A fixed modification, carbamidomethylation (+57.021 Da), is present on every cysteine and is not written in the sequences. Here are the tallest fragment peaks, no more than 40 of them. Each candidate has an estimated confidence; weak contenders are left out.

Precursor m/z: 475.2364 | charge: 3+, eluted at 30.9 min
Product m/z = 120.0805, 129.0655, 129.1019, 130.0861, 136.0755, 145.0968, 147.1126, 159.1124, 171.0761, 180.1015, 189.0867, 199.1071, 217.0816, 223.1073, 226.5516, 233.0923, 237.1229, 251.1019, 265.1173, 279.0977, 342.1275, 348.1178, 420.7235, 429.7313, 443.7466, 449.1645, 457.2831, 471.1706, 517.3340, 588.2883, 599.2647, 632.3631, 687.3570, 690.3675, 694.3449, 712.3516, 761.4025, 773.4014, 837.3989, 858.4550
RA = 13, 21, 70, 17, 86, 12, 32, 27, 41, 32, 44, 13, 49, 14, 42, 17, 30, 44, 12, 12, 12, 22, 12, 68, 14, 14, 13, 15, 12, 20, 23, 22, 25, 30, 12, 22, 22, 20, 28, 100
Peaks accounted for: 858.4550 y7 | 136.0755 imm. Y | 129.1019 y1-H2O | 429.7313 y7++ | 217.0816 b2 | 251.1019 internal-YS | 189.0867 a2 | 147.1126 y1 | 599.2647 internal-PEDEK | 712.3516 parent++ | 761.4025 y6 | 632.3631 y5 | 130.0861 y1-NH3 | 233.0923 internal-YS-H2O | 471.1706 internal-PEDE | 223.1073 internal-YS-CO | 449.1645 b4-H2O | 420.7235 y7-H2O++ | 517.3340 y4 | 279.0977 internal-DY | 342.1275 internal-PED
Likeliest peptide: TDYSVPEDEKIK (confident, 99%)
Mods: none
Elemental formula: C62H98N14O24
Error: -0.3 ppm
Explained intensity: 62%
Bond coverage: 6 of 11
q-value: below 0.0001
Species: Fervidobacterium pennivorans
Precursor neutral mass: 1422.687 Da
Residues the ladder does not order: T1-D2, Y3-V5, E9-I11

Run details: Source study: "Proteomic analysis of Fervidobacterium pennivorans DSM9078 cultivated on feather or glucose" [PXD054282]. The material is from Fervidobacterium pennivorans DSM 9078. Conditions of this sample: strain: DSM 9078; genome: CP003260. The protein sample was treated with trypsin for digestion. Instrument: Orbitrap Exploris 480.